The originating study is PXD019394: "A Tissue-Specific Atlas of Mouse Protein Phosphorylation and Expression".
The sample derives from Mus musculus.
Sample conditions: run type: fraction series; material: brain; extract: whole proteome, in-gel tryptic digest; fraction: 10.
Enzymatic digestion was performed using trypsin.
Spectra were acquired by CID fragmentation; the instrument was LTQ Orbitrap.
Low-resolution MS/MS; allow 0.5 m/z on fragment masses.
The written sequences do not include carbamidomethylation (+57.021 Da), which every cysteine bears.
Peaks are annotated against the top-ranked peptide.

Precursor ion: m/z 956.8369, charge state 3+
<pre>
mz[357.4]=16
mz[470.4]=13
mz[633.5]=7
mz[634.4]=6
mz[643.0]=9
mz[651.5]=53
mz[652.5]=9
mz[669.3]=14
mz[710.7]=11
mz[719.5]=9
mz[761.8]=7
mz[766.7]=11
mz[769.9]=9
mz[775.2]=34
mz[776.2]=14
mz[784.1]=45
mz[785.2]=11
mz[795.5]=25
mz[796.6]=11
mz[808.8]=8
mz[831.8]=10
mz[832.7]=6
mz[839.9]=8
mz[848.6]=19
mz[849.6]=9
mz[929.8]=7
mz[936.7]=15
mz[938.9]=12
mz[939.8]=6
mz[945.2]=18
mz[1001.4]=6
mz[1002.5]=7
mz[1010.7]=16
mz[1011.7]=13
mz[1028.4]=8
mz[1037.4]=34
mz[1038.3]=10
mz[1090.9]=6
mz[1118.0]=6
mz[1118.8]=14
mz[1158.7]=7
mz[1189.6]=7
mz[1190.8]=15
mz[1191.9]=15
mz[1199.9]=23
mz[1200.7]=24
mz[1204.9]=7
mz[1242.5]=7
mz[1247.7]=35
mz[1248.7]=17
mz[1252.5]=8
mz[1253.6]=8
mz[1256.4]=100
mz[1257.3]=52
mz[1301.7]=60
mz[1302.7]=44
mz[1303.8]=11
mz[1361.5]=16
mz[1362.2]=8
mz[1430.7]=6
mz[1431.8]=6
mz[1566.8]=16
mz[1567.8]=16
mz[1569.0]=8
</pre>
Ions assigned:
357.4,y3
470.4,y4
633.5,y5
848.6,y7
1204.9,y10
1301.7,y11
651.5,y11^2
1430.7,y12
766.7,y13^2
839.9,y14^2
1037.4,y18^2
795.5,b7
1189.6,b11
669.3,b12^2
719.5,b13^2
1566.8,b14
784.1,b14^2
1010.7,b18^2
1118.0,b20^2
1199.9,b21^2
1256.4,b22^2
1361.5,b24^2
945.2,b17-H2O^2
1190.8,b21-H2O^2
796.6,b7 M+1
849.6,y7 M+1
1302.7,y11 M+1
1431.8,y12 M+1
1567.8,b14 M+1
Hits: {"IANLM[Oxidation]HVPPSLFTEPNEISQYLPIK as its M+1 isotope": "leaning, 65%", "IAN[Deamidated]LM[Oxidation]HVPPSLFTEPNEISQYLPIK": "doubtful, 5%", "IANLM[Oxidation]HVPPSLFTEPN[Deamidated]EISQYLPIK": "doubtful, 5%", "anything else": "doubtful, 25%"}